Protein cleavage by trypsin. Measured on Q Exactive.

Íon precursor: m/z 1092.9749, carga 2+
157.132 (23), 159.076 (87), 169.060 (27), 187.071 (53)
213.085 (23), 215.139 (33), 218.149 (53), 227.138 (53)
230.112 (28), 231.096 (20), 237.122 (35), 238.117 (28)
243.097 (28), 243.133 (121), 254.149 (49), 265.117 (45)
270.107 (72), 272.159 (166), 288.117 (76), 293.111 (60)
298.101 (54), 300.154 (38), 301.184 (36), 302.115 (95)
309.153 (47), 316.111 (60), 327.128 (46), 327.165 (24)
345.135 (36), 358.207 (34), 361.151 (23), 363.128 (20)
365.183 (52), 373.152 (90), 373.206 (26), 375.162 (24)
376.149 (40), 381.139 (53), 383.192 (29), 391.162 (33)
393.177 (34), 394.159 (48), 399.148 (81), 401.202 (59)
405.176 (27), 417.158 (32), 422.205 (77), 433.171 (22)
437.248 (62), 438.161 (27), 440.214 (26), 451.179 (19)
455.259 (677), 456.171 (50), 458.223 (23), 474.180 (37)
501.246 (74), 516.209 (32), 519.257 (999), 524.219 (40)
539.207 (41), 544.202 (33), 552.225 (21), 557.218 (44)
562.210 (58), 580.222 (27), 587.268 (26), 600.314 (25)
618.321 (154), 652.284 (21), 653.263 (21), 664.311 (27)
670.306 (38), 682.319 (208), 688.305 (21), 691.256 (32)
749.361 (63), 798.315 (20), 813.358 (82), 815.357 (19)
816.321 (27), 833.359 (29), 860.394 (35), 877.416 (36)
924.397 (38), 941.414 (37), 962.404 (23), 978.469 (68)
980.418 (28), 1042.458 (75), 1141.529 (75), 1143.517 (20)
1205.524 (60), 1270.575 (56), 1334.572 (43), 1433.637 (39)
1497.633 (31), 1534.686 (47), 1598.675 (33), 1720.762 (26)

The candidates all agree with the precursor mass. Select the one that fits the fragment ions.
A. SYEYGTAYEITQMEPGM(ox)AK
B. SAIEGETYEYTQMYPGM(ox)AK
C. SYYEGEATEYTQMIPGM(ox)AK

Option B, SAIEGETYEYTQMYPGM(ox)AK. How many b and y ions match? 4 for A, 19 for B and 4 for C.

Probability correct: 0.99
Matched peaks:
- 159.08: b2
- 218.15: y2
- 254.15: b3-H2O
- 270.11: int. GET-H2O
- 272.16: b3
- 288.12: int. GET
- 298.10: int. EGE-H2O
- 300.15: int. IEG
- 301.18: y3-CH4SO
- 302.12: int. PGM(ox)
- 316.11: int. EGE
- 358.21: y4-CH4SO
- 361.15: int. TQM
- 365.18: y3
- 373.15: int. PGM(ox)A
- 373.21: a4
- 375.16: int. YTQ-H2O
- 376.15: int. ETY-H2O
- 383.19: b4-H2O
- 393.18: int. YTQ
- 394.16: int. ETY
- 401.20: b4
- 405.18: y4-NH3
- 417.16: int. EGET
- 422.21: y4
- 438.16: int. YEY-H2O
- 440.21: b5-H2O
- 451.18: int. GETY
- 455.26: y5-CH4SO
- 456.17: int. YEY
- 458.22: b5
- 519.26: y5
- 557.22: int. TYEY
- 587.27: b6
- 618.32: y6-CH4SO
- 670.31: b7-H2O
- 682.32: y6
- 688.31: b7
- 749.36: y7-CH4SO
- 813.36: y7
- 833.36: b8-H2O
- 877.42: y8-CH4SO
- 924.40: y8-NH3
- 941.41: y8
- 962.40: b9-H2O
- 978.47: y9-CH4SO
- 980.42: b9
- 1042.46: y9
- 1141.53: y10-CH4SO
- 1205.52: y10
- 1270.58: y11-CH4SO
- 1334.57: y11
- 1433.64: y12-CH4SO
- 1497.63: y12
- 1534.69: y13-CH4SO
- 1598.68: y13